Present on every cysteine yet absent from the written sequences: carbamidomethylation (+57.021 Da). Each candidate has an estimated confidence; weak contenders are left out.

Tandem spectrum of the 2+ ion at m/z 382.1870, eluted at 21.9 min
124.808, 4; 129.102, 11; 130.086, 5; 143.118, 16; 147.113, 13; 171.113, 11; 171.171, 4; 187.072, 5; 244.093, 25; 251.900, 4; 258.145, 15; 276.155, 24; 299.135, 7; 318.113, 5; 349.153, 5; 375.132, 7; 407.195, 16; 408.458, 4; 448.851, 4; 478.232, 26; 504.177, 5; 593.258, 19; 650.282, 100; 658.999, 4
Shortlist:
- LGDAMEK	99%
Mods: none
Chemical formula: C31H54N8O12S
Monoisotopic mass: 762.3582 Da
Precursor mass error: +1.6 ppm
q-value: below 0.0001
From protein: Unconventional myosin-Va isoform X1 (LOC113499869, A0A7E5W6V9)
Position in protein: 942-948
Neutral mass: 762.359 Da
Marked peaks:
| m/z | ion |
|---|---|
| 129.10 | y1-H2O |
| 130.09 | y1-NH3 |
| 143.12 | a2 |
| 147.11 | y1 |
| 171.11 | b2 |
| 187.07 | DA internal |
| 244.09 | GDA internal |
| 258.15 | a3 |
| 276.16 | y2 |
| 318.11 | DAM internal |
| 375.13 | GDAM internal |
| 407.20 | y3 |
| 478.23 | y4 |
| 593.26 | y5 |
| 650.28 | y6 |

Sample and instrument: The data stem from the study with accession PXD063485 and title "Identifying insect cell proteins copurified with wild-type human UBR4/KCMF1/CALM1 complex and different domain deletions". The sample derives from Trichoplusia ni. Sample details: strain: High Five cells; material: purified recombinant human UBR4/KCMF1/CALM1 complex with copurified insect proteins; extract: HisTrap affinity and size-exclusion purification. The digest was prepared with trypsin. Spectra from Orbitrap Exploris 480, fragmentation method HCD.